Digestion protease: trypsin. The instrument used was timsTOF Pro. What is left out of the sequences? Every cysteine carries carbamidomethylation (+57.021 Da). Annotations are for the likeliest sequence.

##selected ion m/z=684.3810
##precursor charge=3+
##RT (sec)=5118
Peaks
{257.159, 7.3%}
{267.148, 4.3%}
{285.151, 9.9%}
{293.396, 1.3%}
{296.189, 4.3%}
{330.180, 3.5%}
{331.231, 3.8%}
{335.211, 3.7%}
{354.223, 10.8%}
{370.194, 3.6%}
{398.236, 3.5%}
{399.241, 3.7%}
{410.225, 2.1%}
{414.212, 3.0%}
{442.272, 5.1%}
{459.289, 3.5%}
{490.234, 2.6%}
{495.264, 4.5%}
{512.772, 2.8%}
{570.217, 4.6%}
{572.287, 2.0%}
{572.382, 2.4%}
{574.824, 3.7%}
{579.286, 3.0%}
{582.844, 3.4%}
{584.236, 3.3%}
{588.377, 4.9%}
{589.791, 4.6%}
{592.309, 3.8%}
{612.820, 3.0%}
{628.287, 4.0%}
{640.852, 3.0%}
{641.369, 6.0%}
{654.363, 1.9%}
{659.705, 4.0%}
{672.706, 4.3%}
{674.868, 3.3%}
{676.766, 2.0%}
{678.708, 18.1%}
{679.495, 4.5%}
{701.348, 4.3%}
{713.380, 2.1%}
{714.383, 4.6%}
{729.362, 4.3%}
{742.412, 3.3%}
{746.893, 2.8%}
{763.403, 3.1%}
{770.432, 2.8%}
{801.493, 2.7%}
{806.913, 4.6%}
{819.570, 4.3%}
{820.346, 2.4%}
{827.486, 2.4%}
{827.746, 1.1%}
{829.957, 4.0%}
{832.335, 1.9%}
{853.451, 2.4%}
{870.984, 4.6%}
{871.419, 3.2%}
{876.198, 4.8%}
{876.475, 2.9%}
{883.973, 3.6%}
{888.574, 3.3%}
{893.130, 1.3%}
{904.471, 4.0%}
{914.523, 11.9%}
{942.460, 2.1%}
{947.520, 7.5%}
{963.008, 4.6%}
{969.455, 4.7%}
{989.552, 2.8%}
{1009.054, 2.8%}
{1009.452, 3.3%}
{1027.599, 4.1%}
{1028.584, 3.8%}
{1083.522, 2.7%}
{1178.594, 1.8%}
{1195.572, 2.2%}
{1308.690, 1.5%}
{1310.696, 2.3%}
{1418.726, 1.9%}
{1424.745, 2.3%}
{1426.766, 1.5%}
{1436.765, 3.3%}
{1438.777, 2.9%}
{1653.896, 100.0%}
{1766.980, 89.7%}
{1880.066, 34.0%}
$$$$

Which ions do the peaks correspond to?
257.159 a3; 267.148 b3-H2O; 285.151 b3; 331.231 y3; 398.236 b4; 442.272 y4-NH3; 459.289 y4; 495.264 b5-NH3; 512.772 b9²⁺; 572.382 y5; 582.844 y10²⁺; 678.708 p-NH3³⁺; 770.432 y13²⁺; 914.523 y8; 1027.599 y9; 1426.766 y12; 1653.896 y14; 1766.980 y15; 1880.066 y16

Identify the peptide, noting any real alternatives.
GNIINLFDHLNDLLQIAK
Confidence: confident, 99%